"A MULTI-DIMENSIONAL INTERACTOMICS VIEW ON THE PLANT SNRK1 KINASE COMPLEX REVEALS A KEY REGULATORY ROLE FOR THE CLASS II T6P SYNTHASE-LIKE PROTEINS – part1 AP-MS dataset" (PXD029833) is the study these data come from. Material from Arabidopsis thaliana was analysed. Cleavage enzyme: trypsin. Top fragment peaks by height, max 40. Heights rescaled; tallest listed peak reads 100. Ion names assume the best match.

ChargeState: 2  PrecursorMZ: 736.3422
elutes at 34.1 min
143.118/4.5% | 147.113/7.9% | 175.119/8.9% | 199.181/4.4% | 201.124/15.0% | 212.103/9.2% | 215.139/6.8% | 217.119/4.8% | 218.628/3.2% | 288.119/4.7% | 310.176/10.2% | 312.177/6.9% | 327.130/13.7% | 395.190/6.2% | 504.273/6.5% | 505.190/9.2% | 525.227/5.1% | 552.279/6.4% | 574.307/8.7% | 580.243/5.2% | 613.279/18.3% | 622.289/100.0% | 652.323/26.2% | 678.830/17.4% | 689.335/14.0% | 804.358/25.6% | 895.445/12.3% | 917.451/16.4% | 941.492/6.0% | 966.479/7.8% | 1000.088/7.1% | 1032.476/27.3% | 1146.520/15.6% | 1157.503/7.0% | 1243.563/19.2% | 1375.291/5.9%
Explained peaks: 175.119: y1+, 312.177: y2+, 574.307: y4+, 689.335: y5+, 804.358: y6+, 917.451: y7+, 1032.476: y8+, 1146.520: y9+, 1243.563: y10+, 622.289: y10++, 678.830: y11++, 613.279: y10-H2O++, 201.124: a2+, 212.103: internal PN, 327.130: internal PND
Best match: DLPNDIDDYVHR
Conf.: 0.99
Formula: C63H94N18O23; Error: -2.8 ppm; Explained intensity: 67%; Cleavages seen: 10 of 11